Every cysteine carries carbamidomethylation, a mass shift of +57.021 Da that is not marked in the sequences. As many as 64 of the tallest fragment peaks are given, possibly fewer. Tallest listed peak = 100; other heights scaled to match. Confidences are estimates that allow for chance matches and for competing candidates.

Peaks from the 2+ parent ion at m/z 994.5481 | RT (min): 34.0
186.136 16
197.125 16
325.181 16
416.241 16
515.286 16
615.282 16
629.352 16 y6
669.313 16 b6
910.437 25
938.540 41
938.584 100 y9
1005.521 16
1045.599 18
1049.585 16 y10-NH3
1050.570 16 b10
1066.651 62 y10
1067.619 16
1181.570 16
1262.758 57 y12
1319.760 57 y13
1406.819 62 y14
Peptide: LFFSSSGPVQPVLNTIGPK
Confidence: 0.90
Competing matches: none close
Calculated monoisotopic mass: 1987.0779 Da; Bonds covered: 6 of 18; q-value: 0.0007; Source protein: Gamma-glutamyltranspeptidase (T265_09223, A0A075A5Q4); Taxon: Opisthorchis viverrini

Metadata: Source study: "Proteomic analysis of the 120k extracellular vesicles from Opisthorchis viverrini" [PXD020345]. In terms of species, the sample is from Opisthorchis viverrini. The study characterises the proteome of purified 120k extracellular vesicles secreted by adult Opisthorchis viverrini liver flukes. The vesicles were split by sequential extraction into surface peptides released by trypsin shaving, intravesicular cargo proteins and membrane proteins. Cargo and membrane proteins were each run on a gel and cut into five slices. The sample: material: 120k extracellular vesicles from adult worm excretory/secretory products; medium: RPMI 1640 with 1% glucose; extract: intravesicular cargo proteins (sonication release); fraction: gel slice 2. The digest was prepared with trypsin. Instrument used: TripleTOF 6600.